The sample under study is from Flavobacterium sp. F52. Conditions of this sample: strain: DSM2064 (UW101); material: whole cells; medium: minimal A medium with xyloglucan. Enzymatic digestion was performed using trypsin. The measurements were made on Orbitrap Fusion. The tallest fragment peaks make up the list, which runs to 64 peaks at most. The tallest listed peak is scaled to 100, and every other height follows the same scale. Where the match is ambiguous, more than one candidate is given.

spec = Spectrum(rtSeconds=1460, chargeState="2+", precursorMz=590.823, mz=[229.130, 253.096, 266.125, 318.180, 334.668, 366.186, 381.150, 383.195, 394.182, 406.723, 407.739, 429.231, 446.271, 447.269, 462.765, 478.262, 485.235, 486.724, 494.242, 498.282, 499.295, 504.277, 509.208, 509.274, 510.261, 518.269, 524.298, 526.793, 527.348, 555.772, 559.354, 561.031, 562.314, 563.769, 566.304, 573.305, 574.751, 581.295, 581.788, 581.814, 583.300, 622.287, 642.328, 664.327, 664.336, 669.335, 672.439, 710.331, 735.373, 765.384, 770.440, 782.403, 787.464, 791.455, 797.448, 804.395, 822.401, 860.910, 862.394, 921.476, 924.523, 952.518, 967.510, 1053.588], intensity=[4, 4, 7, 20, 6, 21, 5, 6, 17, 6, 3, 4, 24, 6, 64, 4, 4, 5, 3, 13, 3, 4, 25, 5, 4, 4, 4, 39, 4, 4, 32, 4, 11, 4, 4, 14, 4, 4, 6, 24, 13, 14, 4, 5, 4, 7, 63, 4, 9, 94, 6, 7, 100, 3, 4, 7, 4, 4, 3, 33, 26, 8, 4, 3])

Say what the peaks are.
446.271 is y4; 559.354 is y5 +L; 672.439 is y6 +I; 787.464 is y7 +D; 924.523 is y8 +H; 462.765 is y8^2+; 498.282 is y9^2+ +A; 526.793 is y10^2+ +G; 562.314 is y11^2+ +A; 394.182 is b5; 509.208 is b6 +D; 622.287 is b7 +I; 735.373 is b8 +L; 822.401 is b9 +S; 229.130 is y2-NH3; 770.440 is y7-NH3; 804.395 is b9-H2O; 366.186 is a5; 581.814 is precursor-H2O^2+; 266.125 is internal-GAH; 381.150 is internal-GAHD; 429.231 is internal-DILS

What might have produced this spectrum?
GAGAHDILSIAR (firm, 99%)

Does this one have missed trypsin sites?
No.

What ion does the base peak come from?
The identity of the m/z 787.464 peak is y7: the last 7 residues (DILSIAR), charge 1+.